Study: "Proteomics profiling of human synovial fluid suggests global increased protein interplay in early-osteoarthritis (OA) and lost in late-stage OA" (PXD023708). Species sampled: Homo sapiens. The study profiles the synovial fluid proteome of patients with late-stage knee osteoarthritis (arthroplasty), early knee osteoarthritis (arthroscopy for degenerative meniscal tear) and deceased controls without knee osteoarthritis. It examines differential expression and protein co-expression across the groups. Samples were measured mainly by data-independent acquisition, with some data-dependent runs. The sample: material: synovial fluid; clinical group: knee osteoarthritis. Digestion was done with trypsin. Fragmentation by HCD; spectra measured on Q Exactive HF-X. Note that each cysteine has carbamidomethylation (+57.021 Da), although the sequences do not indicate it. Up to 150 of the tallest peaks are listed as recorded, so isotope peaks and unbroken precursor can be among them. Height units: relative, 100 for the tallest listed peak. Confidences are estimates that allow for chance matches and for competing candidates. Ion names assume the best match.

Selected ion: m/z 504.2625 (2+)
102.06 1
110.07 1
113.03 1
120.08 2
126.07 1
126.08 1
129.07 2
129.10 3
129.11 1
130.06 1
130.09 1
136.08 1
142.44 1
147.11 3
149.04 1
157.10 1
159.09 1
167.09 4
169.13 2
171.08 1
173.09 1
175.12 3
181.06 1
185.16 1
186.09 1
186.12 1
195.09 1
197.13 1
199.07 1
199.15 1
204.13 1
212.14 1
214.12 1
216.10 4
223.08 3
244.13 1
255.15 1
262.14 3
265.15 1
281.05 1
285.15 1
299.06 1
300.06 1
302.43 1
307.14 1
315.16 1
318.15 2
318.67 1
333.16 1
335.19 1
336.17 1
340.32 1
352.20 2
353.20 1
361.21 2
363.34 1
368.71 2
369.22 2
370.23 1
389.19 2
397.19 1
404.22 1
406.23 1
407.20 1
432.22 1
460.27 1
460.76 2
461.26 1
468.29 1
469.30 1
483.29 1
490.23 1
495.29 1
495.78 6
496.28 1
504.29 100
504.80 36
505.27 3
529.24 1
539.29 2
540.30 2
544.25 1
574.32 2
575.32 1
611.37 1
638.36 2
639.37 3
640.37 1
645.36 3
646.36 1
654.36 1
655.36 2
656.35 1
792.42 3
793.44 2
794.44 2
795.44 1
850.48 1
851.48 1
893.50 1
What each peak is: {"120.08": "imm(F)", "129.10": "y1-H2O+", "130.09": "y1-NH3+", "147.11": "y1+", "199.07": "b2-NH3+", "216.10": "b2+", "244.13": "y2-H2O+", "262.14": "y2+", "285.15": "internal-ANV", "333.16": "internal-NFA", "361.21": "y3+", "432.22": "internal-FANV", "460.27": "y4+", "574.32": "y5+", "575.32": "y5+ isotope", "645.36": "y6+", "646.36": "y6+ isotope", "792.42": "y7+"}
Rank 1: TNFANVVDK, 99%
PTMs: none
Share of listed intensity explained: 12%
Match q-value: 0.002
Source protein: Afamin (AFM, P43652)
Location: 571-579
Neutral mass: 1006.510 Da
Order not shown by the fragments: T1-N2